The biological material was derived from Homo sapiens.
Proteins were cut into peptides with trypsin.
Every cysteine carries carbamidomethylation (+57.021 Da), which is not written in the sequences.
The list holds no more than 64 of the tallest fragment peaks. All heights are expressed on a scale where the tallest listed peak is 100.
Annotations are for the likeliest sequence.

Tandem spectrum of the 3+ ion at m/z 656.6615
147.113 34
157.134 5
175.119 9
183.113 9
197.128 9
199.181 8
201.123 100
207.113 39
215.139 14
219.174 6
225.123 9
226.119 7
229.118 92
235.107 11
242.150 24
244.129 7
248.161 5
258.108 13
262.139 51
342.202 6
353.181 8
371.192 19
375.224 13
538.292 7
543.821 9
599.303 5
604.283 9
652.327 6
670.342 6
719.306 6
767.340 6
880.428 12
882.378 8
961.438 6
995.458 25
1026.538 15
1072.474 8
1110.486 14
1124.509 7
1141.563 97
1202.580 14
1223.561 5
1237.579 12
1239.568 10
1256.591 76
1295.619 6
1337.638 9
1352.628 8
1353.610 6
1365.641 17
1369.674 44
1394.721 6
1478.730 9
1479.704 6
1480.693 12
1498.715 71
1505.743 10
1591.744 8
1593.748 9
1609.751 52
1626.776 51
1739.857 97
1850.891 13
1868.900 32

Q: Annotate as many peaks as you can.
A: y1 at 147.113; y2 at 262.139; y3 at 375.224; y4 at 538.292; y5 at 652.327; y8 at 1026.538; y9 at 1141.563; y10 at 1256.591; y11 at 1369.674; y12 at 1498.715; y13 at 1626.776; y14 at 1739.857; y15 at 1868.900; b2 at 229.118; b3 at 342.202; b5 at 599.303; b13 at 1593.748; y2-H2O at 244.129; y6-H2O^2+ at 353.181; y10-NH3 at 1239.568; y12-H2O at 1480.693; y13-NH3 at 1609.751; y15-H2O at 1850.891; a2 at 201.123; internal-LQ at 242.150; internal-QE at 258.108; internal-ELQ at 371.192

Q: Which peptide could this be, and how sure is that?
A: VELQELN(+0.98)DRFANYIDK (99%)

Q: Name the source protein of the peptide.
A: Vimentin (VIM, P08670), residues 105 to 120.

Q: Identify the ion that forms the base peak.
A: The identity of the m/z 201.123 peak is a2: the first 2 residues (VE), charge 1+, minus CO.

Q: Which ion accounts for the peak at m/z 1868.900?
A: The peak at m/z 1868.900 is the ion y15, which here means the last 15 residues (ELQELNDRFANYIDK), charge 1+.

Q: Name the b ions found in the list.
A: b2, b3, b5 and b13.